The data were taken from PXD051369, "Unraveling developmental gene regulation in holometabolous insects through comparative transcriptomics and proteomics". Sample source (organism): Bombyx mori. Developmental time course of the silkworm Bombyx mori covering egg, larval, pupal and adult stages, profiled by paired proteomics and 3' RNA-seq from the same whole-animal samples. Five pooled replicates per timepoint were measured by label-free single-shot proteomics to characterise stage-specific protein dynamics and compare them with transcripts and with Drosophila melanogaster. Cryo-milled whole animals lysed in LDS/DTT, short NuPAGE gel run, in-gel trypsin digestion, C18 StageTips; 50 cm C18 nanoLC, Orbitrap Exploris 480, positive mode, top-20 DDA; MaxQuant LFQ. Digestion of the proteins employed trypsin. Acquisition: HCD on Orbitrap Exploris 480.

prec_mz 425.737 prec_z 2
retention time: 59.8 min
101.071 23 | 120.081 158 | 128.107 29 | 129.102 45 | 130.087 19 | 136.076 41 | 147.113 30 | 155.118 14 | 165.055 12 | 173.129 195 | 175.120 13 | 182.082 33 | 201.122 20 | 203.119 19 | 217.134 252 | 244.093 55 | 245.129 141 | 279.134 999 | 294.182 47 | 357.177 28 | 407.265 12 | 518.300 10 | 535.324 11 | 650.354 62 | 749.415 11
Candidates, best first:
1. TVDQLFK (99%)
Mods: none
Elemental formula: C39H63N9O12
Calculated monoisotopic mass: 849.4596 Da
Bonds covered: 6 of 6
Precursor neutral mass: 849.459 Da
Order not shown by the fragments: none
Labelled peaks: 147.113 (y1 +K), 294.182 (y2 +F), 407.265 (y3 +L), 535.324 (y4 +Q), 650.354 (y5 +D), 749.415 (y6 +V), 201.122 (b2 +TV), 129.102 (y1-H2O), 130.087 (y1-NH3), 518.300 (y4-NH3), 173.129 (a2), 357.177 (internal-DQL), 101.071 (imm Q), 120.081 (imm F)